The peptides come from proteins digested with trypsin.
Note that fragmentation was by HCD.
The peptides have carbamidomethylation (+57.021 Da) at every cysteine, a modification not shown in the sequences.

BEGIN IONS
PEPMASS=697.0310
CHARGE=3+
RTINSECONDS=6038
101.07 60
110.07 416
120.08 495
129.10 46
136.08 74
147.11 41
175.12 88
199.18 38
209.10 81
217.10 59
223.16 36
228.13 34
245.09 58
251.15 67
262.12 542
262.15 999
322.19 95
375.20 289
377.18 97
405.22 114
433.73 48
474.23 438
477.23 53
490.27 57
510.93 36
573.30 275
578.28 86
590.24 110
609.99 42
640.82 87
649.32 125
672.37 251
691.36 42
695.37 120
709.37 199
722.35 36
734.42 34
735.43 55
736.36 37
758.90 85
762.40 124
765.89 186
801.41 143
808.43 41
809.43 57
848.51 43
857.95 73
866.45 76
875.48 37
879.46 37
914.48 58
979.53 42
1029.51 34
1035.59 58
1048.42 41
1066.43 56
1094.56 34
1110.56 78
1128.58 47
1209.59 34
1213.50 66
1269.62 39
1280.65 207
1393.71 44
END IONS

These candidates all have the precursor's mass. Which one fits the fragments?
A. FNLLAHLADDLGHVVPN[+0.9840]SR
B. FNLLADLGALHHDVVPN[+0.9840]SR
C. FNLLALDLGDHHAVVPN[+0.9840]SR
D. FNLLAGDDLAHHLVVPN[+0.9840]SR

A, FNLLAHLADDLGHVVPN[+0.9840]SR. A count of matched b and y ions gives 27 for A, 15 for B, 15 for C and 15 for D.

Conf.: very high, 99%
Fragment matches: 175.12 (y1 +R), 262.15 (y2 +S), 377.18 (y3 +N[+0.9840]), 474.23 (y4 +P), 573.30 (y5 +V), 672.37 (y6 +V), 809.43 (y7 +H), 405.22 (y7^2+), 866.45 (y8 +G), 433.73 (y8^2+), 979.53 (y9 +L), 490.27 (y9^2+), 1094.56 (y10 +D), 1209.59 (y11 +D), 640.82 (y12^2+ +A), 1393.71 (y13 +L), 765.89 (y14^2+ +H), 801.41 (y15^2+ +A), 857.95 (y16^2+ +L), 609.99 (y17^3+ +L), 262.12 (b2 +FN), 375.20 (b3 +L), 1110.56 (b10), 1280.65 (b12 +LG), 709.37 (b13^2+ +H), 758.90 (b14^2+ +V), 808.43 (b15^2+ +V), 914.48 (b17^2+ +PN[+0.9840]), 245.09 (b2-17), 691.36 (p-17^3+), 209.10 (int. AH), 223.16 (int. HL-28), 228.13 (int. NL), 251.15 (int. HL), 322.19 (int. LAH), 110.07 (H immonium), 120.08 (F immonium)